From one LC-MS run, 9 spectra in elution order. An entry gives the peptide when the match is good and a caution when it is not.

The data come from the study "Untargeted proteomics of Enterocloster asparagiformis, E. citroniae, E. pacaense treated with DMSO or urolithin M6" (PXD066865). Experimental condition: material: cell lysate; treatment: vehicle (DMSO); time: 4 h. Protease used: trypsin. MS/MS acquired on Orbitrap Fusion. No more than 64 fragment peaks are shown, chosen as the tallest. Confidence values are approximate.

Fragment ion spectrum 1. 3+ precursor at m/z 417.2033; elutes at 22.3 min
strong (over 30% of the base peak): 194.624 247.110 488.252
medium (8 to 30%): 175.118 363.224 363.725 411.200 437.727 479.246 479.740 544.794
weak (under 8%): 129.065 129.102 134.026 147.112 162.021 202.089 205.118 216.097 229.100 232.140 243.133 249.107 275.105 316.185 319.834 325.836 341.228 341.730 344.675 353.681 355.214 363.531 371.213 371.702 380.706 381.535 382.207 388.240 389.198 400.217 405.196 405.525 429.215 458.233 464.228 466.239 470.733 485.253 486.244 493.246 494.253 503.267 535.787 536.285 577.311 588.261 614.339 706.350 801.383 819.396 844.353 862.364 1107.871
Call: C[+58.0055]LTNEKDGRR
Confidence in the match: 90%
Observed mass: 1248.588 Da
Assignments: 134.03 -> a1 | 175.12 -> y1 | 194.62 -> y3++ | 216.10 -> internal-TN | 243.13 -> y4-H2O++ | 247.11 -> a2 | 275.11 -> b2 | 316.19 -> y5++ | 325.84 -> y8+++ | 363.53 -> y9+++ | 371.21 -> y3-NH3 | 371.70 -> y6-H2O++ | 380.71 -> y6++ | 388.24 -> y3 | 411.20 -> prec-H2O+++ | 429.22 -> y7-NH3++ | 437.73 -> y7++ | 479.25 -> y8-H2O++ | 479.74 -> y8-NH3++ | 485.25 -> y4-H2O | 486.24 -> y4-NH3 | 488.25 -> y8++ | 503.27 -> y4 | 535.79 -> y9-H2O++ | 536.29 -> y9-NH3++ | 544.79 -> y9++ | 614.34 -> y5-NH3 | 844.35 -> b7-H2O | 862.36 -> b7

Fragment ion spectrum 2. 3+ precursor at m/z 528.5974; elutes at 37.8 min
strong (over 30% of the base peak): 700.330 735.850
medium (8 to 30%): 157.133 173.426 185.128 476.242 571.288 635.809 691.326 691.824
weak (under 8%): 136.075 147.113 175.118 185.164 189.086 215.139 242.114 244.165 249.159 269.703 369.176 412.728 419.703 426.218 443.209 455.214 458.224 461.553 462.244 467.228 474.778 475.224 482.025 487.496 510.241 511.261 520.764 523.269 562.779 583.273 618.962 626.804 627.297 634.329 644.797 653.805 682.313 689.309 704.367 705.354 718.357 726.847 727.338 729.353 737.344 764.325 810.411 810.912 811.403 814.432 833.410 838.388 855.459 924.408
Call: IAEETSELREHNR
Confidence in the match: 99%
Modified residues: none
Elemental formula: C64H106N22O25
Mass error: +0.3 ppm
Share of listed intensity explained: 71%
Observed mass: 1582.770 Da
Assignments: 157.13 -> a2 | 175.12 -> y1 | 185.13 -> b2 | 189.09 -> internal-TS | 412.73 -> y6++ | 426.22 -> y3 | 443.21 -> b4 | 520.76 -> y8++ | 562.78 -> y9-NH3++ | 571.29 -> y9++ | 626.80 -> y10-H2O++ | 627.30 -> y10-NH3++ | 635.81 -> y10++ | 691.33 -> y11-H2O++ | 691.82 -> y11-NH3++ | 700.33 -> y11++ | 726.85 -> y12-H2O++ | 727.34 -> y12-NH3++ | 735.85 -> y12++

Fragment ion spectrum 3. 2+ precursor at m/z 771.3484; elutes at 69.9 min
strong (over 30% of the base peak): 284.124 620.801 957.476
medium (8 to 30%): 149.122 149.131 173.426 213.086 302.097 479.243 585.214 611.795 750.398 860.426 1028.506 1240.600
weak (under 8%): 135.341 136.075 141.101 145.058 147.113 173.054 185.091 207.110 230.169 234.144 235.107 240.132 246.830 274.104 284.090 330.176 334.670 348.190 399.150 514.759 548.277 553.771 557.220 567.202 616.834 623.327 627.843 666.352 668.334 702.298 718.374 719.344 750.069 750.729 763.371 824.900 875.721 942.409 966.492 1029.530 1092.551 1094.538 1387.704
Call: DGEPDAPPTNWQSK
Confidence in the match: 99%
Modified residues: none
Elemental formula: C66H96N18O25
Mass error: +1.8 ppm
Share of listed intensity explained: 65%
Observed mass: 1540.682 Da
Assignments: 145.06 -> a2 | 147.11 -> y1 | 173.05 -> b2 | 185.09 -> internal-PD-CO | 213.09 -> internal-PD | 234.14 -> y2 | 274.10 -> a3 | 284.09 -> b3-H2O | 284.12 -> internal-GEP | 302.10 -> b3 | 399.15 -> b4 | 479.24 -> y8++ | 514.76 -> y9++ | 548.28 -> y4 | 557.22 -> a6 | 567.20 -> b6-H2O | 585.21 -> b6 | 611.80 -> y11-H2O++ | 620.80 -> y11++ | 763.37 -> y6 | 860.43 -> y7 | 957.48 -> y8 | 1028.51 -> y9 | 1240.60 -> y11

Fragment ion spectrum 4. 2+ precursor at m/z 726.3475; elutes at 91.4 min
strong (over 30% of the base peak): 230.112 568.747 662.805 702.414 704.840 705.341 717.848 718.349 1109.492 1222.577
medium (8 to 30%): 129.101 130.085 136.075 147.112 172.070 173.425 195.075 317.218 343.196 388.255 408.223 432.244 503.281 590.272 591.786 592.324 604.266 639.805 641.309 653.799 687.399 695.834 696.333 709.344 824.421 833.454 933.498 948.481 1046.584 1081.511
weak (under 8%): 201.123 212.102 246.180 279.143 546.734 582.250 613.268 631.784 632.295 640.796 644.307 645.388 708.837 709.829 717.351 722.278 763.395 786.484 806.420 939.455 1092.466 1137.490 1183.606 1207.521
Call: TQLC[+58.0055]DMGGSIAAVK
Confidence in the match: 90%
Observed mass: 1450.680 Da
Assignments: 129.10 -> y1-H2O | 130.09 -> y1-NH3 | 147.11 -> y1 | 212.10 -> b2-H2O | 230.11 -> b2 | 246.18 -> y2 | 317.22 -> y3 | 343.20 -> b3 | 388.26 -> y4 | 408.22 -> y9-H2O++ | 546.73 -> y11-NH3++ | 645.39 -> y7 | 702.41 -> y8 | 833.45 -> y9 | 948.48 -> y10 | 1092.47 -> y11-NH3 | 1109.49 -> y11 | 1222.58 -> y12

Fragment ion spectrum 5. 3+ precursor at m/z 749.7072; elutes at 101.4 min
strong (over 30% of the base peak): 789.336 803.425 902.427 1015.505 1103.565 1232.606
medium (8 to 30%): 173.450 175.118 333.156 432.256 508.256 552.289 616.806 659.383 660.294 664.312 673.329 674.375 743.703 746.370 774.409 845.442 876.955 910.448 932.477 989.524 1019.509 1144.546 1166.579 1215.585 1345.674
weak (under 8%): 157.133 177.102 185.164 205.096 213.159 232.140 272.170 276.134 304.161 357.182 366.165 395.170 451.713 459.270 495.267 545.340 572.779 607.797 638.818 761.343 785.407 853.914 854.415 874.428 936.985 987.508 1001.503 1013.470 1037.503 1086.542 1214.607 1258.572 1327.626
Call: RAESTDELIENSVEELKER
Confidence in the match: 99%
Modified residues: none
Elemental formula: C92H155N27O38
Mass error: -1.3 ppm
Share of listed intensity explained: 66%
Observed mass: 2246.100 Da
Assignments: 175.12 -> y1 | 304.16 -> y2 | 395.17 -> b7++ | 432.26 -> y3 | 451.71 -> b8++ | 495.27 -> y8++ | 508.26 -> b9++ | 545.34 -> y4 | 552.29 -> y9++ | 572.78 -> b10++ | 607.80 -> y10-H2O++ | 616.81 -> y10++ | 660.29 -> b6 | 664.31 -> b12-H2O++ | 674.38 -> y5 | 743.70 -> prec-H2O+++ | 761.34 -> a7 | 785.41 -> y6-H2O | 789.34 -> b7 | 803.43 -> y6 | 874.43 -> a8 | 902.43 -> b8 | 987.51 -> a9 | 989.52 -> y8 | 1015.51 -> b9 | 1037.50 -> y18-NH3++ | 1086.54 -> y9-NH3 | 1103.57 -> y9 | 1144.55 -> b10 | 1214.61 -> y10-H2O | 1215.59 -> y10-NH3 | 1232.61 -> y10 | 1327.63 -> b12-H2O

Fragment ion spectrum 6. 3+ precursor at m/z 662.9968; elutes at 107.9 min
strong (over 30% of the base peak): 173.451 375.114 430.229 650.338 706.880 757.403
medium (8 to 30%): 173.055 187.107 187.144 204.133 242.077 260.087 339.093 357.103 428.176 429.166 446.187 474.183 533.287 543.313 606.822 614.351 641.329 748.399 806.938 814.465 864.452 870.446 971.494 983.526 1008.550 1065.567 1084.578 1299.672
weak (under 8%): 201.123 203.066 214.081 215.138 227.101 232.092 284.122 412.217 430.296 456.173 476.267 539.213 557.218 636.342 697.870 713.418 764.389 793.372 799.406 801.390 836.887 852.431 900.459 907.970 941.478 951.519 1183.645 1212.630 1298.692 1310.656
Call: DGSDVTLSFGGHTVALPEGK
Confidence in the match: 99%
Modified residues: none
Elemental formula: C86H135N23O31
Mass error: -0.4 ppm
Share of listed intensity explained: 80%
Observed mass: 1985.969 Da
Assignments: 173.06 -> b2 | 187.11 -> y2-NH3 | 187.14 -> internal-TL-CO | 201.12 -> internal-VT | 203.07 -> internal-SD | 204.13 -> y2 | 215.14 -> internal-TL | 227.10 -> internal-PE | 232.09 -> a3 | 242.08 -> b3-H2O | 260.09 -> b3 | 284.12 -> internal-PEG | 357.10 -> b4-H2O | 375.11 -> b4 | 412.22 -> y4-H2O | 430.23 -> y4 | 446.19 -> a5 | 456.17 -> b5-H2O | 474.18 -> b5 | 476.27 -> y9++ | 533.29 -> y11++ | 543.31 -> y5 | 557.22 -> b6-H2O | 606.82 -> y12++ | 614.35 -> y6 | 641.33 -> y13-H2O++ | 650.34 -> y13++ | 697.87 -> y14-H2O++ | 706.88 -> y14++ | 713.42 -> y7 | 748.40 -> y15-H2O++ | 757.40 -> y15++ | 806.94 -> y16++ | 814.47 -> y8 | 864.45 -> y17++ | 907.97 -> y18++ | 951.52 -> y9 | 1008.55 -> y10 | 1065.57 -> y11 | 1212.63 -> y12 | 1299.67 -> y13

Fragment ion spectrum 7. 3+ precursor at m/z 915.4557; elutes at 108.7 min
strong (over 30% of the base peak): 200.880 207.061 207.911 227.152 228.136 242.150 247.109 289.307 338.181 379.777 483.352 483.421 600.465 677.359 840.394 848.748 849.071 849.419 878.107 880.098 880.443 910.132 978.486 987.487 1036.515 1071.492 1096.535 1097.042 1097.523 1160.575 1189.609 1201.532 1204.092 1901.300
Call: LSHSQGLVELEERTEPFDIPYER
Confidence in the match: 60%
Observed mass: 2743.345 Da
Assignments: 338.18 -> b3 | 677.36 -> y5 | 848.75 -> y21+++ | 1036.52 -> y8 | 1096.54 -> y18++ | 1097.04 -> y18++ iso1 | 1160.58 -> y19++ | 1204.09 -> y20++

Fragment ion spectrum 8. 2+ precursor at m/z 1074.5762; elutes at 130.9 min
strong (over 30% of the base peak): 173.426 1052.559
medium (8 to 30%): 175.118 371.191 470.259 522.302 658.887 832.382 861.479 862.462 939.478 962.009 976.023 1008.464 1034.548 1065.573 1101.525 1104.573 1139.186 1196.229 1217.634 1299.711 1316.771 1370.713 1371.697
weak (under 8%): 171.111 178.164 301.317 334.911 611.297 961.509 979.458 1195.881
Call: TPLNQYDSVIRPLEAYLR
Confidence in the match: 60%
Observed mass: 2147.138 Da
Assignments: 171.11 -> a2 | 175.12 -> y1 | 522.30 -> y4 | 658.89 -> y11++ | 832.38 -> b7 | 861.48 -> y7 | 1065.57 -> prec-H2O++ | 1316.77 -> y11

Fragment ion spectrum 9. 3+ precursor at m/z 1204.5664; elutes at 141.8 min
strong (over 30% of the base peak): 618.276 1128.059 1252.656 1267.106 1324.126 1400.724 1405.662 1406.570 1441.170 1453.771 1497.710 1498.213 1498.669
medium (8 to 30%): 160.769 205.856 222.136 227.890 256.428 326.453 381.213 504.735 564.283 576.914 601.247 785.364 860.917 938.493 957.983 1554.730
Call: AMGMNILAYDNYPNESGKEIAEYVDLDTLYAK
Confidence in the match: 90%
Modified residues: none
Elemental formula: C160H243N37O54S2
Mass error: -2.0 ppm
Share of listed intensity explained: 55%
Observed mass: 3610.677 Da
Assignments: 381.21 -> y3 | 601.25 -> b6-NH3 | 618.28 -> b6 | 785.36 -> b8-NH3 | 938.49 -> y8 | 957.98 -> y17++ | 1128.06 -> y20++ | 1324.13 -> y23++ | 1405.66 -> y24++ | 1441.17 -> y25++ | 1497.71 -> y26++ | 1498.21 -> y26++ iso1